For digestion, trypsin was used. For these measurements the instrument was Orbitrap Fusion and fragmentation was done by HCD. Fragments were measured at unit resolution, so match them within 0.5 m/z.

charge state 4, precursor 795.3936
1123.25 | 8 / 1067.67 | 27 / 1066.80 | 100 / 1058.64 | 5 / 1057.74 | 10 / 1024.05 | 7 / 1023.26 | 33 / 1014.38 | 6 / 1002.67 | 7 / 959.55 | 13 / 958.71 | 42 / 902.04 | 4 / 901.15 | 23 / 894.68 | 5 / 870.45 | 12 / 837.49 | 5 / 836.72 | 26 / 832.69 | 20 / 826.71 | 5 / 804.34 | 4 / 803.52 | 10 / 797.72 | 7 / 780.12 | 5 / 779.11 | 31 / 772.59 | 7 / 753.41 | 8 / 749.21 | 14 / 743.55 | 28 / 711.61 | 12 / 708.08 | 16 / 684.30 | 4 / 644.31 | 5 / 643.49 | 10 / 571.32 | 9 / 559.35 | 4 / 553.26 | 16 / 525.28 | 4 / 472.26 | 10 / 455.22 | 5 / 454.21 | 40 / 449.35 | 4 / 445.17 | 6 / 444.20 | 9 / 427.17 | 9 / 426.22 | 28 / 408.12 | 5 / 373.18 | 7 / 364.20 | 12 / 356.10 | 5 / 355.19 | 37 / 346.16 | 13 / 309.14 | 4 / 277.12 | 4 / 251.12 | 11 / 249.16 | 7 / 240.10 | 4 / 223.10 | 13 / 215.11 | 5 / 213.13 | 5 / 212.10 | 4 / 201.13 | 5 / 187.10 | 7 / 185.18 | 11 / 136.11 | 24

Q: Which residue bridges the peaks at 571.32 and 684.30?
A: Gap 112.98: leucine or isoleucine (L/I), residue mass 113.08.

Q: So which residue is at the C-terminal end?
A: Lysine, K.

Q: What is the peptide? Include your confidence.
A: EGADVVISYLSEDEDAAETQRLVEQAGRK (firm)

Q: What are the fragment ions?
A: 136.11 Y immonium | 187.10 b2 | 240.10 b3-H2O | 355.19 b4-H2O | 356.10 b4-H2O 13C | 373.18 b4 | 444.20 a5 | 454.21 b5-H2O | 455.22 b5-H2O 13C | 472.26 b5 | 553.26 b6-H2O | 559.35 y5 | 571.32 b6 | 643.49 y11++ | 684.30 b7 | 708.08 y12++ | 711.61 y19+++ | 749.21 y20+++ | 753.41 b8-H2O | 779.11 y14++ | 832.69 y22+++ | 836.72 y15++ | 870.45 y23+++ | 901.15 y16++ | 958.71 y17++ | 1023.26 y18++ | 1057.74 y19-H2O++ | 1066.80 y19++ | 1123.25 y20++

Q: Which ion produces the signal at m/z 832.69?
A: The peak at m/z 832.69 comes from y22+++, that is, the last 22 residues (SYLSEDEDAAETQRLVEQAGRK), charge 3+.

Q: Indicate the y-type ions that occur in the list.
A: y5, y11, y12, y14, y15, y16, y17, y18, y19, y20, y22 and y23.